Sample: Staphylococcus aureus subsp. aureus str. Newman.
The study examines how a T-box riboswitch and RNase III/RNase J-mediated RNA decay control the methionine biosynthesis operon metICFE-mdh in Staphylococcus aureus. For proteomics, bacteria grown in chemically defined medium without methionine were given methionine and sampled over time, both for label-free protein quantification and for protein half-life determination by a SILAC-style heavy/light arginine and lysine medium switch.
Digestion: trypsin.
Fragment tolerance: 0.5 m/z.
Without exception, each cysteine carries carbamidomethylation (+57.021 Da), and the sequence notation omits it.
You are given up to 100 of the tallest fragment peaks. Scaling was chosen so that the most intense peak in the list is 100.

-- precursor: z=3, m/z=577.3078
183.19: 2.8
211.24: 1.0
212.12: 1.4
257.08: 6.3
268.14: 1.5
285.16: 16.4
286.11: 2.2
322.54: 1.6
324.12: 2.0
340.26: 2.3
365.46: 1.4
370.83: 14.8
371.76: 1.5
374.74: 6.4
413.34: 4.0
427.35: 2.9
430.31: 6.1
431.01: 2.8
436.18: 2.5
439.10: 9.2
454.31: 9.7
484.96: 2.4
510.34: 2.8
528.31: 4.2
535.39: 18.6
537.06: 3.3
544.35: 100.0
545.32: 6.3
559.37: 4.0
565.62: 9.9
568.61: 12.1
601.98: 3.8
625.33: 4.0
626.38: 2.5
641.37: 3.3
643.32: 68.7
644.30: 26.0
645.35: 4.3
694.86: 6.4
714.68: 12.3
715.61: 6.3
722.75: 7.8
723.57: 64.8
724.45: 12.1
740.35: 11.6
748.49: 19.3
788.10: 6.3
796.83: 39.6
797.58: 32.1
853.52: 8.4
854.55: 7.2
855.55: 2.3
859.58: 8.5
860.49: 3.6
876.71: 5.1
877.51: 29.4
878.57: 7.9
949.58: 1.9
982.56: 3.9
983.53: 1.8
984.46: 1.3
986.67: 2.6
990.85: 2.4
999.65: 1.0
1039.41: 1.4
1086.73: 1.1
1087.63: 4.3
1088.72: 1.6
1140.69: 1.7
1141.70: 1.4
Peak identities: a2 (257.08), b2 (285.16), y3-NH3 (340.26), b7(2+) (370.83), y7(2+) (374.74), b8(2+) (427.35), y8-H2O(2+) (430.31), y8(2+) (439.10), y4 (454.31), b5-H2O (510.34), b5 (528.31), y10-H2O(2+) (535.39), y10(2+) (544.35), y11(2+) (601.98), b6-H2O (625.33), b6 (643.32), b6+i (644.30), y13(2+) (694.86), y14-H2O(2+) (714.68), y14(2+) (723.57), b7 (740.35), y7 (748.49), y15(2+) (796.83), b8 (853.52), y8-H2O (859.58), y8 (877.51), y8+i (878.57), b9 (982.56), b9+i (983.53), y10 (1087.63), y10+i (1088.72)
Peptide call: HFGSVDPIEGTK[+8.0142]PTTK[+8.0142]
ID confidence: almost certain, 99%
Modifications: a heavy SILAC label on K12 and a heavy SILAC label on K16 | Monoisotopic mass: 1728.9017 Da | Error: -0.1 ppm | Intensity explained: 75% | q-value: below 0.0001 | Organism: Staphylococcus aureus | Observed mass: 1728.902 Da